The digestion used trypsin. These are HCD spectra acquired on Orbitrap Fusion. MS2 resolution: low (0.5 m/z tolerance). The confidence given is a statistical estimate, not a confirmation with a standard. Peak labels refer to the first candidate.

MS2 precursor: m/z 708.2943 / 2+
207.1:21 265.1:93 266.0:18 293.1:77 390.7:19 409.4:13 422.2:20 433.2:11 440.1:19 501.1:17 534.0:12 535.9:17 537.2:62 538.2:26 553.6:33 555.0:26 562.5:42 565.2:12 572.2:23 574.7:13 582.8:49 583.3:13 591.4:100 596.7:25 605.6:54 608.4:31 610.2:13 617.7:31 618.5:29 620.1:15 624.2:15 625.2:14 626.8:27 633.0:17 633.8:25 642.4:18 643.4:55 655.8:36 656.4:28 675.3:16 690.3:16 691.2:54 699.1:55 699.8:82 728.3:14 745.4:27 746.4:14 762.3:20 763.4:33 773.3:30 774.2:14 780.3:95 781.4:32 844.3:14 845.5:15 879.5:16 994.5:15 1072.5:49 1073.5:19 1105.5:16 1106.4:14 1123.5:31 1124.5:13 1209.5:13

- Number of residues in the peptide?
  A total of 12 residues.

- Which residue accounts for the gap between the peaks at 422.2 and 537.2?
  The gap amounts to 115.0; the matching residue is aspartate (D) at residue mass 115.0.

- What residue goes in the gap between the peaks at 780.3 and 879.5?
  gap=99.2; residue=valine (V); residue mass=99.1

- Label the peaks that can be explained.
  y2 (207.1), a2 (265.1), b2 (293.1), y7²⁺ (390.7), b3 (422.2), y4-H2O or y8²⁺ (440.1), b4 (537.2), b4+i (538.2), y10²⁺ (562.5), y5 (572.2), y11²⁺ (626.8), y6 (643.4), b11²⁺ (655.8), parent-H2O²⁺ (699.1), a6 (745.4), b6 (773.3), b6+i (774.2), y7 (780.3), y7+i (781.4), b7 (844.3), y8 (879.5), y9 (994.5), b9 (1072.5), b9+i (1073.5), y10-H2O (1105.5), y10-H2O+i (1106.4), y10 (1123.5), y10+i (1124.5), b10 (1209.5)

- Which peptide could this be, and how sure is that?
  YEEDVHANNHTS (99%)

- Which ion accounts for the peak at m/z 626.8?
  Identity of m/z 626.8: y11²⁺ - the last 11 residues (EEDVHANNHTS), charge 2+.

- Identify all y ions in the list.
  y2, y5, y6, y7, y8, y9, y10 and y11.

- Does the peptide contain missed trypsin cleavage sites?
  No missed sites.